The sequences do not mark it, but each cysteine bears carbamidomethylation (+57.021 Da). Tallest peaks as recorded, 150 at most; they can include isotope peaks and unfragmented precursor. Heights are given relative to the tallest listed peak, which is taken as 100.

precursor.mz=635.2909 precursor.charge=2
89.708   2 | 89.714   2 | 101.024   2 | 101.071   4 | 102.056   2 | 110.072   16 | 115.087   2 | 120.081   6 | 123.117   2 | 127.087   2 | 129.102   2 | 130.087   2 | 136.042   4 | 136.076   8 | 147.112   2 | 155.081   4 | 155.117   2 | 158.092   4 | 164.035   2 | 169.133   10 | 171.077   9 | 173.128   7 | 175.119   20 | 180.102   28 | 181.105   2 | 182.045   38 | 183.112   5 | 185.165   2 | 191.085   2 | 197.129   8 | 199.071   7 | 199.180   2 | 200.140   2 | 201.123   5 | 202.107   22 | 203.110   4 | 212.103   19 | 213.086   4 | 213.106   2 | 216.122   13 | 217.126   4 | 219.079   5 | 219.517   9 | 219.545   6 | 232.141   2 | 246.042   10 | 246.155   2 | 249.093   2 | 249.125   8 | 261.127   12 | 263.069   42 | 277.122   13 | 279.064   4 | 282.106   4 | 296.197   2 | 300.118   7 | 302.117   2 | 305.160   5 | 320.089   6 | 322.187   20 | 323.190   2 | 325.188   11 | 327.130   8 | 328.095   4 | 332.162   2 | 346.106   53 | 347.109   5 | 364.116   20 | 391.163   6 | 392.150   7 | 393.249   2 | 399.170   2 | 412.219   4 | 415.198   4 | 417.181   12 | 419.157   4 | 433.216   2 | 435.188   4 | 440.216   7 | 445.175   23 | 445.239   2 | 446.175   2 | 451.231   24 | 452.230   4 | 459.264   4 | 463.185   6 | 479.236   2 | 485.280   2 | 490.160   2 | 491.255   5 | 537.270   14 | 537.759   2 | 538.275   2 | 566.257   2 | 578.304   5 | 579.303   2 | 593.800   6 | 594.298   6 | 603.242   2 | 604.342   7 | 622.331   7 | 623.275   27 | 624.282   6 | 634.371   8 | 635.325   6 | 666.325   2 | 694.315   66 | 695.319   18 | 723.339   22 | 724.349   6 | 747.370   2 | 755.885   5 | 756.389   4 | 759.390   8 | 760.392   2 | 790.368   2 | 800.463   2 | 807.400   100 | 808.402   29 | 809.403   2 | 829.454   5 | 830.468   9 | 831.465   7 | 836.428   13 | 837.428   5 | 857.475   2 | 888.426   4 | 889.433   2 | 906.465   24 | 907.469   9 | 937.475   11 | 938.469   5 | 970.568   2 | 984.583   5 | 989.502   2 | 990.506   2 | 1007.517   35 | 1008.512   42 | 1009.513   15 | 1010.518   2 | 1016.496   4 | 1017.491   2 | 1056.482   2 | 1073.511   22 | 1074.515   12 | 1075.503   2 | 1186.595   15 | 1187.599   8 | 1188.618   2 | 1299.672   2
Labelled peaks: 807.40 [y7+] | 694.32 [y6+] | 346.11 [b3-H2O+] | 263.07 [b2+] | 1008.51 [y9+ 13C] | 1007.52 [y9+] | 808.40 [y7+ 13C] | 623.28 [y5+] | 451.23 [y3+] | 906.47 [y8+] | 445.18 [b4-H2O+] | 175.12 [y1+] | 322.19 [y2+] | 364.12 [b3+] | 695.32 [y6+ 13C] | 1009.51 [y9+ 13C2] | 907.47 [y8+ 13C] | 199.07 [b2-CH4SO+] | 173.13 [TV-CO internal] | 300.12 [b3-CH4SO+] | 120.08 [Imm-F] | 624.28 [y5+ 13C] | 463.19 [b4+] | 201.12 [TV internal] | 347.11 [b3-H2O+ 13C] | 183.11 [TV-H2O internal] | 305.16 [y2-NH3+] | 452.23 [y3+ 13C] | 158.09 [y1-NH3+] | 435.19 [a4+] | 433.22 [y3-H2O+] | 566.26 [y4+] | 809.40 [y7+ 13C2] | 446.18 [b4-H2O+ 13C] | 1010.52 [y9+ 13C3] | 990.51 [y9-H2O+ 13C] | 989.50 [y9-H2O+] | 323.19 [y2+ 13C] | 102.06 [Imm-E] | 790.37 [y7-NH3+]
Shortlist:
1) DM(ox)TVIAGDEFR [0.99]
PTMs: oxidation on M2
Elemental formula: C53H84N14O20S
Calculated mass: 1268.5707 Da
Precursor error: -2.7 ppm
Bond coverage: 9 of 10
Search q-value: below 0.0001
Protein's organism: Drosophila melanogaster
Neutral mass: 1268.567 Da

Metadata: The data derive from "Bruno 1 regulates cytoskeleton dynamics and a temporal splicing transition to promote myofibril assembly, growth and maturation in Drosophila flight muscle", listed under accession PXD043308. The sample under study is from Drosophila melanogaster. Sample details: material: flight muscle. Proteins were subjected to digestion with trypsin. Instrument: Q Exactive HF, HCD.